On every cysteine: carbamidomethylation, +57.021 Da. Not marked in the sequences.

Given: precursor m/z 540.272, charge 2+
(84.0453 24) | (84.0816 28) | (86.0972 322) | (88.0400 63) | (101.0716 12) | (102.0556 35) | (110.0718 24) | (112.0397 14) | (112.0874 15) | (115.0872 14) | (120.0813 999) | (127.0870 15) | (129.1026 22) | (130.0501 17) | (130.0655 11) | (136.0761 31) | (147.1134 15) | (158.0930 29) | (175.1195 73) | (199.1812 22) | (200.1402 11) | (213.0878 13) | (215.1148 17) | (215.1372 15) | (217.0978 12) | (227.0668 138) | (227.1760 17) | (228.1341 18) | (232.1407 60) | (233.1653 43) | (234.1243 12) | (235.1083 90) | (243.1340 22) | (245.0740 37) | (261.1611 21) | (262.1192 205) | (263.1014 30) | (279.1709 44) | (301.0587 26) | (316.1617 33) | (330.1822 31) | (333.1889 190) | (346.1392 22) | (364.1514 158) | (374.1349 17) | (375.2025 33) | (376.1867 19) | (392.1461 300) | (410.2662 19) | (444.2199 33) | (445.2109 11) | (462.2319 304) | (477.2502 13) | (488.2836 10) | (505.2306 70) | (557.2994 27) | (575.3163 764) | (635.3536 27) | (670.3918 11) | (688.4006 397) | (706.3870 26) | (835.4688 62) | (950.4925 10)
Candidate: [+42.0106]-SDFLLETGR (99%)
Chemical formula: C47H74N12O17
Calculated monoisotopic mass: 1078.5295 Da
Backbone bonds with an ion: 8 of 8
Neutral mass: 1078.529 Da
Residues whose order the peaks leave open: none
Matched peaks:
  175.1195 y(1) +R
  232.1407 y(2) +G
  333.1889 y(3) +T
  462.2319 y(4) +E
  575.3163 y(5) +L
  688.4006 y(6) +L
  835.4688 y(7) +F
  950.4925 y(8) +D
  130.0501 b(1) +[+42.0106]-S
  245.0740 b(2) +D
  392.1461 b(3) +F
  505.2306 b(4) +L
  158.0930 y(1)-NH3
  215.1148 y(2)-NH3
  316.1617 y(3)-NH3
  444.2199 y(4)-H2O
  670.3918 y(6)-H2O
  227.0668 b(2)-H2O
  374.1349 b(3)-H2O
  102.0556 a(1)
  364.1514 a(3)
  199.1812 internal-LL-CO
  227.1760 internal-LL
  233.1653 internal-FL-CO
  235.1083 internal-DF-CO
  243.1340 internal-LE
  261.1611 internal-FL
  263.1014 internal-DF
  376.1867 internal-DFL
  84.0453 imm(E-H2O)
  86.0972 imm(L/I)
  88.0400 imm(D)
  112.0874 imm(R-NH3)
  120.0813 imm(F)

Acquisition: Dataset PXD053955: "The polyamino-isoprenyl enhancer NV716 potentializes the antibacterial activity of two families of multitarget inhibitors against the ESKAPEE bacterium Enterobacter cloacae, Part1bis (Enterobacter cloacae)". This sample is of Enterobacter cloacae origin. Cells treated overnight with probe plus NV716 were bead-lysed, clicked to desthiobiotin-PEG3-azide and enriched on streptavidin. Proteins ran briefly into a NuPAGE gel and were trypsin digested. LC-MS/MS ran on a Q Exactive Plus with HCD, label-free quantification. The sample: strain: ATCC 23355; material: cell lysate; extract: streptavidin enrichment of click-labelled proteins. Enzyme: trypsin. What were the spectra measured on? Q Exactive Plus. Charge deconvolution was applied to those fragments whose charge was readable.